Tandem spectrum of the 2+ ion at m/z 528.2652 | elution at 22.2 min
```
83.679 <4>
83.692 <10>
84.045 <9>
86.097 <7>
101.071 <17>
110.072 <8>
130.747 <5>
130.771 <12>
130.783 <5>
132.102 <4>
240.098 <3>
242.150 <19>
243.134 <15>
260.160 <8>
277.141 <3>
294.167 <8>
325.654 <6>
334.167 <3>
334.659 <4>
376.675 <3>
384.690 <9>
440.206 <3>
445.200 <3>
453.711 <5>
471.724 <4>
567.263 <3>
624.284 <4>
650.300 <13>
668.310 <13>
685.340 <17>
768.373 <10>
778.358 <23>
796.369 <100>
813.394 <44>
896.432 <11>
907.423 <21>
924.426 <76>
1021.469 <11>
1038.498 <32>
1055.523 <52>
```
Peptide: HREGSTQQL
Assignment confidence: near certain, 99%
Modified residues: none
Formula: C42H70N16O16
Monoisotopic mass: 1054.5156 Da
Backbone bonds with an ion: 5 of 8
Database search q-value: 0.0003
Protein match: RNA-binding protein 26 (RBM26, Q5T8P6)
Protein positions: 604-612
Taxon: Homo sapiens
Residues whose order the peaks leave open: H1-R2, E3-S5
Fragment assignments: immonium E-H2O at 84.045, immonium L/I at 86.097, immonium Q at 101.071, immonium H at 110.072, y1 at 132.102, y2-H2O at 242.150, y2-NH3 at 243.134, y2 at 260.160, b2-NH3 at 277.141, b2 at 294.167, b6-H2O^2 at 325.654, b6^2 at 334.659, b8-H2O^2 at 453.711, b5 at 567.263, b6-H2O at 650.300, b6 at 668.310, a7 at 768.373, b7-H2O at 778.358, b7 at 796.369, a8 at 896.432, b8 at 924.426, p at 1055.523

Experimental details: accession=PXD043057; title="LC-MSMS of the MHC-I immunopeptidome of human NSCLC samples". The analysed material came from Homo sapiens. The samples were not digested with a protease. Which instrument? orbitrap.